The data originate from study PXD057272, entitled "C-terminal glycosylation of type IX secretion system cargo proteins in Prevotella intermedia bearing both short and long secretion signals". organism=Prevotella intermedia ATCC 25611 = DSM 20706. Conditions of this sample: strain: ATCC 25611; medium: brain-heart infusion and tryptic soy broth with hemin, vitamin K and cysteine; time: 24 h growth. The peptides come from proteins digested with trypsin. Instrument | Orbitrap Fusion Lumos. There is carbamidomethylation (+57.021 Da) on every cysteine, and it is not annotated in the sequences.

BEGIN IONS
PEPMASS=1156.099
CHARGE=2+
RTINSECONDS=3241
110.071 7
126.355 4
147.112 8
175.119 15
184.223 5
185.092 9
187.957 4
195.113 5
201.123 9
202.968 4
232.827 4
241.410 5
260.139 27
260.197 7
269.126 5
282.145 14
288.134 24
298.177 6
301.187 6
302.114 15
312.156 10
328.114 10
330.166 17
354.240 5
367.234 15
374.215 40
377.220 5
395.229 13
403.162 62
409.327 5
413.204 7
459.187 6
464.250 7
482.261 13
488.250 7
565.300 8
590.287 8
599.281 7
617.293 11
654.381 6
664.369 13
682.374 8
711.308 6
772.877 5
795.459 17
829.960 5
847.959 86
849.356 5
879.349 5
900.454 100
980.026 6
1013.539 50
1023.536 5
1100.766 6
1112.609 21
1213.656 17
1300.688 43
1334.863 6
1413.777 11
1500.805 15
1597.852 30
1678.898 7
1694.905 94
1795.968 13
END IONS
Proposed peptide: TWDITPPSISTVLPNVTDAQR
Estimated confidence: firm, 99%
Molecular formula: C102H163N27O34; Monoisotopic mass: 2310.1856 Da; Share of listed intensity explained: 77%; Backbone bonds with an ion: 15 of 20; Order not fixed by the main ion series: T1-W2, P14-V16, T17-D18, A19-Q20
Identified fragments: y(1) = 175.119, PS internal = 185.092, PP internal = 195.113, SI internal = 201.123, a(2) = 260.139, PPS internal = 282.145, b(2) = 288.134, PSI internal = 298.177, WD internal = 302.114, DIT-H2O internal = 312.156, DIT internal = 330.166, y(3) = 374.215, PPSI internal = 395.229, b(3) = 403.162, PPSIS internal = 482.261, y(5) = 590.287, b(5)-H2O = 599.281, b(5) = 617.293, y(16) 2+ = 847.959, y(8) = 900.454, y(9) = 1013.539, y(10) = 1112.609, y(11) = 1213.656, y(12) = 1300.688, y(13) = 1413.777, y(14) = 1500.805, y(15) = 1597.852, y(16) = 1694.905, y(17) = 1795.968